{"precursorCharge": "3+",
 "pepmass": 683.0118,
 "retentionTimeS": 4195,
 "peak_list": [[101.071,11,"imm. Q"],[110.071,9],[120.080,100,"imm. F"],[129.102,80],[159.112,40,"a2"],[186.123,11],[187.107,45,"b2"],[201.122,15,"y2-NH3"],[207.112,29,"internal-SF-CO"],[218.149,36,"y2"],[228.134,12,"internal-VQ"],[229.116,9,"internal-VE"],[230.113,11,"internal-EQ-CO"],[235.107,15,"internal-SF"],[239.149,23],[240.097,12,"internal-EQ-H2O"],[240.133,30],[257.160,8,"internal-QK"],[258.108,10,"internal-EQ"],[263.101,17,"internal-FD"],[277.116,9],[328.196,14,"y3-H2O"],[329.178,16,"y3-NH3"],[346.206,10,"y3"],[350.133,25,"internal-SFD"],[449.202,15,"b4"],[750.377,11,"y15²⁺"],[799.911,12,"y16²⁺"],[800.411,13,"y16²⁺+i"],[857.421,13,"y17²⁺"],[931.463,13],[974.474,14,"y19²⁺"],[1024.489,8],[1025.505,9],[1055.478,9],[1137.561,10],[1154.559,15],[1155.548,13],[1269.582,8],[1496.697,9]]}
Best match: VSFDVEQGARGAQ[Deamidated]AANVQKA (prob. 0.35); or VSFDVEQGARGAQAAN[Deamidated]VQKA (prob. 0.30); or VSFDVEQ[Deamidated]GARGAQAANVQKA (prob. 0.25)
Too few site-determining ions to place the modification firmly.
Protein: Cold shock protein CspC (cspC, P39158)
Position in protein: 47-66
Precursor neutral mass: 2046.014 Da

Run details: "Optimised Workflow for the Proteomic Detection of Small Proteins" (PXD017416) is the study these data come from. Organism of origin: Bacillus subtilis subsp. subtilis str. 168. Sample conditions: strain: 168 trp+; material: cells (intracellular proteins); extract: Lys-C digest; method: Q Exactive, HCD. Fragmented by HCD.